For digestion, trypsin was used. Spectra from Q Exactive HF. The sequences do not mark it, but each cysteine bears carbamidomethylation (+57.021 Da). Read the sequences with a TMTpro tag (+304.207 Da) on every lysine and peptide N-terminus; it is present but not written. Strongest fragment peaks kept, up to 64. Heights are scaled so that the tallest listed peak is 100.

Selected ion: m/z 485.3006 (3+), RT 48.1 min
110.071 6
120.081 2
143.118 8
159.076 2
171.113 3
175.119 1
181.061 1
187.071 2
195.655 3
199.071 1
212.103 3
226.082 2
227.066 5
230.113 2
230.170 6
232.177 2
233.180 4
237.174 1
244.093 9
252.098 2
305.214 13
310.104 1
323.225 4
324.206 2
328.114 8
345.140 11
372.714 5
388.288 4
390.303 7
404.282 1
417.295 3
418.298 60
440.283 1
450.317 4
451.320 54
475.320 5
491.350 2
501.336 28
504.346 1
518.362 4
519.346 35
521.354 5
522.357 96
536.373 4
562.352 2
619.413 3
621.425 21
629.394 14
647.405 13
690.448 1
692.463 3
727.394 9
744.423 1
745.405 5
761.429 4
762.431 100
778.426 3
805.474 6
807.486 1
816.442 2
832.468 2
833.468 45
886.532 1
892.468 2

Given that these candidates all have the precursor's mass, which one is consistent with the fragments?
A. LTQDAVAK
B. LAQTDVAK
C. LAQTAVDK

Choice A (LTQDAVAK). In terms of matched b and y ions, the counts are 10 for A, 5 for B and 2 for C.

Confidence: 0.99
Identified fragments: 451.320 [y1], 522.357 [y2], 621.425 [y3], 692.463 [y4], 807.486 [y5], 418.298 [b1], 519.346 [b2], 647.405 [b3], 762.431 [b4], 833.468 [b5], 504.346 [y2-H2O], 501.336 [b2-H2O], 629.394 [b3-H2O], 744.423 [b4-H2O], 745.405 [b4-NH3], 816.442 [b5-NH3], 390.303 [a1], 491.350 [a2], 619.413 [a3], 805.474 [a5], 143.118 [internal-AV-CO], 159.076 [internal-DA-CO], 171.113 [internal-AV], 187.071 [internal-DA], 212.103 [internal-TQ-H2O], 230.113 [internal-TQ], 244.093 [internal-QD], 345.140 [internal-TQD], 305.214 [whole tag]